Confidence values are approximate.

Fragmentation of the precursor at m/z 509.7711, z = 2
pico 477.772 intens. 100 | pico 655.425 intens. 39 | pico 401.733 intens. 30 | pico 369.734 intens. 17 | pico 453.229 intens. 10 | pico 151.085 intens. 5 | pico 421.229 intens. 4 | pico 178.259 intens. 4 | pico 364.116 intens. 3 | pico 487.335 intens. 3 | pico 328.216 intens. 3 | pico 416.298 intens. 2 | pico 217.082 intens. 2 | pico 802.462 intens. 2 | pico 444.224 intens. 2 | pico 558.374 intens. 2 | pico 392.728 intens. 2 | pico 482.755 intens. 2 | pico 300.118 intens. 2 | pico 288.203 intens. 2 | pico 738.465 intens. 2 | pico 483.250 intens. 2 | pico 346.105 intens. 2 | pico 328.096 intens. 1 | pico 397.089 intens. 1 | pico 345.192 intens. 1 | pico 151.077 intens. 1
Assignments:
217.082 → b2
288.203 → y2
300.118 → b3-CH4SO
328.216 → y6++
346.105 → b3-H2O
364.116 → b3
369.734 → y7-CH4SO++
401.733 → y7++
416.298 → y3
444.224 → b8++
477.772 → parent-CH4SO++
487.335 → y4
558.374 → y5
655.425 → y6
738.465 → y7-CH4SO
802.462 → y7
Proposed peptide: SEM(ox)PAAKRL
Confidence: 99%
Also possible: none in contention
Modifications: oxidation on M3
Elemental formula: C42H75N13O14S
Theoretical neutral mass: 1017.5277 Da
Mass error: -0.1 ppm
Share of listed intensity explained: 86%
Bonds covered: 7 of 8
Neutral mass: 1017.528 Da
Stretches of unproven order: S1-E2

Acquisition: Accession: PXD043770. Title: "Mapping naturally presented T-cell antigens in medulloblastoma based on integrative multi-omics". The origin of the sample is Homo sapiens. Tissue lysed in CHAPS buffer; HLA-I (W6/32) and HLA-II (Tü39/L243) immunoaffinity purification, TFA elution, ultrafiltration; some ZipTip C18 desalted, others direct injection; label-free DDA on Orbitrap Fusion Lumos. The sample: material: brain tumor tissue; clinical group: medulloblastoma; extract: HLA class I immunoprecipitation (W6/32). Protease treatment was omitted before the peptides were measured. The fragmentation method was CID, and the measurements were made on Orbitrap Fusion Lumos.